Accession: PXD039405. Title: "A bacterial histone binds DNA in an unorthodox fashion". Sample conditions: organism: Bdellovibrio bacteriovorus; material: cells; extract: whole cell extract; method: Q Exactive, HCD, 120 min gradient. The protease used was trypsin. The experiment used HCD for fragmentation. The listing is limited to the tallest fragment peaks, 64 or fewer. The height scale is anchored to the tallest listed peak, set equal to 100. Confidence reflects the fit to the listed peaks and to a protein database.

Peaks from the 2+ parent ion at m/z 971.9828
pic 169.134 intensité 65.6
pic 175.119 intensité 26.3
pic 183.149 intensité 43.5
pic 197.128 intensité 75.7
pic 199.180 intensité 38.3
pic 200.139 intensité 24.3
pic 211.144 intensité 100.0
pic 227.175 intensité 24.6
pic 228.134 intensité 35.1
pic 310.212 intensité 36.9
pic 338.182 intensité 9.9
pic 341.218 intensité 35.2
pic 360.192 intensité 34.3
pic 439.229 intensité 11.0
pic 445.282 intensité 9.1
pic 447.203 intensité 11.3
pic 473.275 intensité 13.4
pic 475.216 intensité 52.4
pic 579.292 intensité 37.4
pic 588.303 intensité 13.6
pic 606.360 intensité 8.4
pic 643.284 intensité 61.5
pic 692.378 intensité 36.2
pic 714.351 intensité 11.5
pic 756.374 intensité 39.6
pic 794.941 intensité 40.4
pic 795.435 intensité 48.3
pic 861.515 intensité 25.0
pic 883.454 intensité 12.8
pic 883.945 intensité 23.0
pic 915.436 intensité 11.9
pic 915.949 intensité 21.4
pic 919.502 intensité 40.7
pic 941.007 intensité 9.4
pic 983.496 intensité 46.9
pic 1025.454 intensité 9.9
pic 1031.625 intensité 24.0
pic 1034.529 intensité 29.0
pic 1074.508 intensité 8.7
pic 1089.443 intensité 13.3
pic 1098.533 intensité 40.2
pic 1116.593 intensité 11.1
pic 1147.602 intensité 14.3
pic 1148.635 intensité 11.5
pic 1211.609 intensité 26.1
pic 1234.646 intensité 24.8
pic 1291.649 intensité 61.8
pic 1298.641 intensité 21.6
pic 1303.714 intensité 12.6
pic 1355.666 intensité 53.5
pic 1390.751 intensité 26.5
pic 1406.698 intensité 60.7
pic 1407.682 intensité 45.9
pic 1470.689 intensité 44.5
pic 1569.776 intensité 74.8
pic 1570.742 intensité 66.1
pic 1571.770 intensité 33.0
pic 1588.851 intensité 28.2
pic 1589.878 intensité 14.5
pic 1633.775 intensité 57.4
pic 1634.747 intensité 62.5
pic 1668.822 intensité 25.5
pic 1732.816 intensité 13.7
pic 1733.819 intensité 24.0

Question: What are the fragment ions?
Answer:
175.119: y1
338.182: y2
439.229: y3
643.284: y5
756.374: y6
983.496: y8
1098.533: y9
1211.609: y10
1298.641: y11
1355.666: y12
1470.689: y13
1732.816: y15
915.436: y16²⁺
211.144: b2
310.212: b3
473.275: b4
588.303: b5
1074.508: b10
579.292: y5-CH4SO
919.502: y8-CH4SO
1034.529: y9-CH4SO
1234.646: y11-CH4SO
1406.698: y13-CH4SO
1668.822: y15-CH4SO
714.351: b7-H2O
183.149: a2
445.282: a4
341.218: int NII
360.192: int PVY
475.216: int PVYD
1733.819: y15+i

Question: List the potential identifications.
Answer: IPVYDGSLDNIIGM[Oxidation]TYR - near certain

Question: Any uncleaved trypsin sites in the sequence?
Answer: Missed cleavages: none.

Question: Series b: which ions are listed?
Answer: b2, b3, b4, b5 and b10.

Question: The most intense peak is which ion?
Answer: m/z 211.144, ion b2, the first 2 residues (IP), charge 1+.

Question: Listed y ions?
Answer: y1, y2, y3, y5, y6, y8, y9, y10, y11, y12, y13, y15 and y16.